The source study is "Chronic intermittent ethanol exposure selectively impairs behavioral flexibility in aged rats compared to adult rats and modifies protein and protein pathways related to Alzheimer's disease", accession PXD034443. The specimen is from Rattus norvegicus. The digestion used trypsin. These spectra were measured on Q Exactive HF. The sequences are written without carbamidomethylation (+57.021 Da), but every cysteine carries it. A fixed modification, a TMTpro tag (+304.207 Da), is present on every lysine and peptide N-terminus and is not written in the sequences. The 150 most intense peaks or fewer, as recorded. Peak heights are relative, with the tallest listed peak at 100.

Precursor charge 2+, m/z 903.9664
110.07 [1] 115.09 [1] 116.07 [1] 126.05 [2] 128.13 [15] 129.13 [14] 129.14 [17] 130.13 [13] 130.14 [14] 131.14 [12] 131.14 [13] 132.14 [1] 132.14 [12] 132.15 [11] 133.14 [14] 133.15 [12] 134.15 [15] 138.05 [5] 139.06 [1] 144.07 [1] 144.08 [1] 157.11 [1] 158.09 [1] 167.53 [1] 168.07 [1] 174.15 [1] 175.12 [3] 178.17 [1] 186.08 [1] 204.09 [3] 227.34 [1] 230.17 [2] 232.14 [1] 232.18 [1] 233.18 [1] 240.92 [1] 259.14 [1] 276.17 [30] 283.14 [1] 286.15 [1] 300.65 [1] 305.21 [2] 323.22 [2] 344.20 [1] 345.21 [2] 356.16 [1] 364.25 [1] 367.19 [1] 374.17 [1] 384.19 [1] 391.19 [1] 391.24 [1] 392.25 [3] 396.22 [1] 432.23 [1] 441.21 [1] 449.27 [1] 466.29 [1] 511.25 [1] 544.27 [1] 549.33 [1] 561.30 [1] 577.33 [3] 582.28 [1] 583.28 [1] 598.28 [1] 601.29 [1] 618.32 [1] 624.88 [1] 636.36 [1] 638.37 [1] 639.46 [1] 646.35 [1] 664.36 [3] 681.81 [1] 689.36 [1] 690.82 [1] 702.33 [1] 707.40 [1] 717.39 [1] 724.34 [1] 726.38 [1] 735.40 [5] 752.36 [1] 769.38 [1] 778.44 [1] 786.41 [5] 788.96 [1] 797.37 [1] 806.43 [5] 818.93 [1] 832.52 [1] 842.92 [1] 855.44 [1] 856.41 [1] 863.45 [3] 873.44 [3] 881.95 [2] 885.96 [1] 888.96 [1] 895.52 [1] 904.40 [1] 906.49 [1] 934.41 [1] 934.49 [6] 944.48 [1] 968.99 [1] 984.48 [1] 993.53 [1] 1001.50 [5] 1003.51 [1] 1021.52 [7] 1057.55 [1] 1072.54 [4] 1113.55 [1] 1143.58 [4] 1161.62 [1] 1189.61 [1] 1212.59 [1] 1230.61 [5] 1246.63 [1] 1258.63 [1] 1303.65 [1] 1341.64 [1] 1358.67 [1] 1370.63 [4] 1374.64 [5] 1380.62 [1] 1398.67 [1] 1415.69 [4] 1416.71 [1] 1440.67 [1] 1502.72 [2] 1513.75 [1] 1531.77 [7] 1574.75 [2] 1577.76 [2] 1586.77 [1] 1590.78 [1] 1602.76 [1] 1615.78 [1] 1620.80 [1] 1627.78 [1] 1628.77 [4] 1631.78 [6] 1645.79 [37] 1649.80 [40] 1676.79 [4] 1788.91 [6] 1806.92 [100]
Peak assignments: y1 at 175.12, y2 at 276.17, y3 at 391.19, y5 at 561.30, y6 at 618.32, y7 at 689.36, y8 at 786.41, y9 at 873.44, y10 at 944.48, y11 at 1001.50, y12 at 1072.54, y13 at 1143.58, y14 at 1230.61, y15 at 1358.67, y16 at 1415.69, b1 at 392.25, b2 at 449.27, b3 at 577.33, b4 at 664.36, b5 at 735.40, b6 at 806.43, b7 at 863.45, b8 at 934.49, b9 at 1021.52, b11 at 1189.61, b12 at 1246.63, b13 at 1303.65, b15 at 1531.77, y1-H2O at 157.11, y1-NH3 at 158.09, y2-NH3 at 259.14, y3-NH3 at 374.17, y5-NH3 at 544.27, y6-NH3 at 601.29, y8-NH3 at 769.38, y9-H2O at 855.44, y9-NH3 at 856.41, y11-NH3 at 984.48, y14-H2O at 1212.59, y15-NH3 at 1341.64, y16-NH3 at 1398.67, b4-H2O at 646.35, b5-H2O at 717.39, b9-H2O at 1003.51, b15-H2O at 1513.75, b16-NH3 at 1615.78, a1 at 364.25, a3 at 549.33, a4 at 636.36, a5 at 707.40, a6 at 778.44, a8 at 906.49, a9 at 993.53, a11 at 1161.62, prec at 1806.92, int PAGG at 283.14, int PAGGI at 396.22, int PAGGID at 511.25, cleaved tag at 305.21, reporter at 128.13, reporter at 129.13, reporter at 129.14, reporter at 130.13, reporter at 130.14, reporter at 131.14, reporter at 131.14, reporter at 132.14, reporter at 132.14, reporter at 132.15, reporter at 133.14, reporter at 133.15, reporter at 134.15
Candidate: SGQSAAGASPAGGIDTR [99%]
PTMs: only the fixed ones | Monoisotopic mass: 1805.9192 Da | Explained intensity: 72% | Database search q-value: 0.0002 | Protein's organism: Rattus norvegicus | Observed mass: 1805.918 Da | Order not fixed by the main ion series: none